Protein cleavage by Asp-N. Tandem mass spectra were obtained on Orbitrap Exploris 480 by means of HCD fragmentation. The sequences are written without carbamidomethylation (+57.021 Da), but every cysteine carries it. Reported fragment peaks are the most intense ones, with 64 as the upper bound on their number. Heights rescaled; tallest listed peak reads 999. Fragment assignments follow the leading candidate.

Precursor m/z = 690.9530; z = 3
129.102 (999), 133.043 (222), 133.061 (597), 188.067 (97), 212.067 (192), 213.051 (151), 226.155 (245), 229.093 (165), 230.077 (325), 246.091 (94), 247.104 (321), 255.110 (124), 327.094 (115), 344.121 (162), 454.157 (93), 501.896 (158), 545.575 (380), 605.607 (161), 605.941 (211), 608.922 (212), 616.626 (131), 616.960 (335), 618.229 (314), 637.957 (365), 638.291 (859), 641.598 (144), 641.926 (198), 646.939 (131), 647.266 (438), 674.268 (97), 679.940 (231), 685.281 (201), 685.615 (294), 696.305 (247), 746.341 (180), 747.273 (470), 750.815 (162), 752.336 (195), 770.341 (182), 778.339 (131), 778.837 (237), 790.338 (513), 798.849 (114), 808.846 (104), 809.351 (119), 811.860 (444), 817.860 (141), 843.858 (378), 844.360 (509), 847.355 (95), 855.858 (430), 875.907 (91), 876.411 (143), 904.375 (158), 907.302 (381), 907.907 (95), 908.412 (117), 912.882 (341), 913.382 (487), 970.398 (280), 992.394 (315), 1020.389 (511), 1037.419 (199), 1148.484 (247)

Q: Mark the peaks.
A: y1 133.061 | y2 247.104 | b5 618.229 | b6 747.273 | b7 907.302 | b7(2+) 454.157 | b8 1020.389 | b9 1148.484 | b11(2+) 696.305 | b13(2+) 790.338 | b14(2+) 855.858 | b15(2+) 912.882 | y2-H2O 229.093 | y2-NH3 230.077 | y3-NH3 344.121 | b2-NH3 255.110 | b15-NH3(2+) 904.375 | a8 992.394 | precursor-NH3(3+) 685.281 | immonium C(cam) 133.043 | precursor-NH3(3+) M+1 685.615 | b15(2+) M+1 913.382

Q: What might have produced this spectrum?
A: DRCGEECLKKDGMMNNN (0.99)

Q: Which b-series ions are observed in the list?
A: b5, b6, b7, b8, b9, b11, b13, b14 and b15.

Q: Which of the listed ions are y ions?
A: y1 and y2.

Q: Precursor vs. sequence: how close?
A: Calc. m/z 690.9535, error -0.7 ppm.

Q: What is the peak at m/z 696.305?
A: That's b11(2+) at m/z 696.305, in other words the first 11 residues (DRCGEECLKKD), charge 2+.